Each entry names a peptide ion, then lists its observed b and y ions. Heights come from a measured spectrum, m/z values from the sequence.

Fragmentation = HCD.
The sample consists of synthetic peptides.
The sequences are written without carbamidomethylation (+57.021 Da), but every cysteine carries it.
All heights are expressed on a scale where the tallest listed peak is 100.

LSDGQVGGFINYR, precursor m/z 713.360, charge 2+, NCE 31
175.119	4	y1
201.123	7	b2
316.150	4	b3
338.182	4	y2
373.172	2	b4
452.225	9	y3
501.230	7	b5
565.309	7	y4
600.299	3	b6
712.378	5	y5
769.399	15	y6
826.421	100	y7
925.489	50	y8
1053.548	6	y9
1110.569	11	y10
1225.596	8	y11
1312.628	5	y12

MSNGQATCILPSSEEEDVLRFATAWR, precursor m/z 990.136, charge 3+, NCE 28
175.119	21	y1
219.080	6	b2
333.123	6	b3
390.144	6	b4
518.203	4	b5
560.325	6	y9^2
589.240	4	b6
746.881	6	y12^2
811.402	9	y13^2
854.918	9	y14^2
898.434	9	y15^2
946.961	100	y16^2
1003.503	38	y17^2
1060.045	26	y18^2
1119.642	9	y9
1140.060	21	y19^2
1173.539	6	b11
1190.584	38	y20^2
1226.102	26	y21^2
1318.642	11	y23^2
1363.712	6	y11

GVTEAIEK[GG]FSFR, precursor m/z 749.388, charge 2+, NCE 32
157.097	15	b2
175.119	8	y1
258.145	17	b3
322.187	8	y2
387.187	7	b4
409.219	22	y3
458.225	17	b5
464.238	2	y6^2
520.780	5	y7^2
556.288	42	y4
571.309	5	b6
620.820	3	y9^2
662.333	2	b11^2
671.344	11	y10^2
700.351	2	b7
720.878	2	y11^2
798.426	42	y5
927.468	100	y6
942.489	3	b8
1040.552	76	y7
1089.557	2	b9
1111.589	69	y8
1240.632	24	y9
1323.658	2	b11
1341.680	19	y10

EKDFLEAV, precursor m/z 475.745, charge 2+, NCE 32
118.086	100	y1
189.123	74	y2
258.145	9	b2
318.166	2	y3
373.172	9	b3
520.240	8	b4
633.324	11	b5
762.367	12	b6
833.404	8	b7

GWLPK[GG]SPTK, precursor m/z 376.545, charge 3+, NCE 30
147.113	31	y1
173.110	2	y3^2
244.108	100	b2
248.160	10	y2
337.695	2	y5^2
345.213	19	y3
357.192	3	b3
386.222	87	y6^2
432.245	23	y4
442.764	4	y7^2
674.383	14	y5
771.436	22	y6

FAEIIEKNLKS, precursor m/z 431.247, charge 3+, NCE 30
106.050	37	y1
219.113	84	b2
234.145	45	y2
295.187	6	y5^2
347.229	10	y3
348.155	53	b3
359.708	6	y6^2
416.250	36	y7^2
461.272	21	y4
472.792	61	y8^2
537.314	47	y9^2
572.832	100	y10^2
574.324	7	b5
589.367	43	y5
718.409	85	y6
831.493	88	y7
944.578	29	y8

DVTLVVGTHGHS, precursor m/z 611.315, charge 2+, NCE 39
106.050	7	y1
215.103	86	b2
243.109	35	y2
300.130	32	y3
316.150	100	b3
347.667	4	y7^2
397.201	7	y8^2
429.234	24	b4
437.189	39	y4
504.267	1	y10^2
528.303	7	b5
538.237	15	y5
595.258	61	y6
694.327	77	y7
793.395	51	y8
906.479	13	y9
1007.527	11	y10

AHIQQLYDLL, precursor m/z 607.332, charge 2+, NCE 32
132.102	25	y1
209.103	27	b2
245.186	27	y2
289.656	11	b5^2
322.187	28	b3
450.246	26	b4
578.305	73	b5
691.389	65	b6
854.452	19	b7
969.479	100	b8
1082.563	12	b9

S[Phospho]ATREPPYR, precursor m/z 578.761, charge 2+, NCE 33
175.119	48	y1
409.219	10	y6^2
435.235	5	y3
459.743	18	y7^2
495.262	99	y8^2
532.288	100	y4
625.234	8	b5
661.330	14	y5
982.403	4	b8

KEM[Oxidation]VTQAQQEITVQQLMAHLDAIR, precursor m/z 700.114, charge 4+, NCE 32
175.119	66	y1
258.145	7	b2
288.203	15	y2
303.152	6	b5^2
359.240	28	y3
362.709	8	y6^2
367.181	17	b6^2
402.700	28	b7^2
405.180	11	b3
463.747	15	y8^2
466.729	16	b8^2
474.267	17	y4
504.249	31	b4
520.289	17	y9^2
530.758	25	b9^2
584.319	16	y10^2
595.280	28	b10^2
605.296	38	b5
648.348	52	y11^2
697.882	48	y12^2
724.410	44	y6
733.355	59	b6
748.406	100	y13^2
795.447	57	y7
804.392	44	b7
804.948	70	y14^2
869.469	32	y15^2
926.488	55	y8
932.451	26	b8
933.499	31	y16^2
1039.572	30	y9
1167.630	27	y10
1189.552	11	b10
1295.689	18	y11